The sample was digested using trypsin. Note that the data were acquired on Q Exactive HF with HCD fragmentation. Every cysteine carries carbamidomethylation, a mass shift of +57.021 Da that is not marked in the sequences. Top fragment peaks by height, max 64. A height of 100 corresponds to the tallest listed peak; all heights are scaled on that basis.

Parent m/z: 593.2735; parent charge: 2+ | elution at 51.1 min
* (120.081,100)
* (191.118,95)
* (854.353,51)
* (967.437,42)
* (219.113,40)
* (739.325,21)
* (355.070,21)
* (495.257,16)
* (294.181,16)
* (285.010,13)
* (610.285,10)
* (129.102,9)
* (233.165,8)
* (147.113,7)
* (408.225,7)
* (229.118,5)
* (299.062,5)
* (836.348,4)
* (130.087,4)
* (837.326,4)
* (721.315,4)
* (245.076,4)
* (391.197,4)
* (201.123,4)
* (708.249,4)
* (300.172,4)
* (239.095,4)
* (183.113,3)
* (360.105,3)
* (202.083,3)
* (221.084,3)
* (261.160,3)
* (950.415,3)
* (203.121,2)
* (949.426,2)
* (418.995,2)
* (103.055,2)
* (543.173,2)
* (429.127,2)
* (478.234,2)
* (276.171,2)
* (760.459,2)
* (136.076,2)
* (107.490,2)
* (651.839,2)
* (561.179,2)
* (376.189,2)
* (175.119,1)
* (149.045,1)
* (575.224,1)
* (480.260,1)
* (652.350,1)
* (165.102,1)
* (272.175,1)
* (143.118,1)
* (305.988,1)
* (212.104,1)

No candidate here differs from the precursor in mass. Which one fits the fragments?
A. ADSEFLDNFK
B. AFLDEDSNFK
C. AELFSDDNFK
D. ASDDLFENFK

Selected: B, AFLDEDSNFK. Matching b and y ions: 3 for A, 9 for B, 3 for C and 3 for D.

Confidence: near certain
Peaks accounted for:
imm(F): 120.081
y1-H2O+: 129.102
y1-NH3+: 130.087
y1+: 147.113
a2+: 191.118
LD-CO internal: 201.123
SN internal: 202.083
b2+: 219.113
LD internal: 229.118
FL-CO internal: 233.165
DE internal: 245.076
FL internal: 261.160
y2-H2O+: 276.171
y2+: 294.181
DED internal: 360.105
FLD internal: 376.189
y3-NH3+: 391.197
y3+: 408.225
y4-NH3+: 478.234
y4+: 495.257
y5+: 610.285
y6-H2O+: 721.315
y6+: 739.325
y7-H2O+: 836.348
y7-NH3+: 837.326
y7+: 854.353
y8-H2O+: 949.426
y8-NH3+: 950.415
y8+: 967.437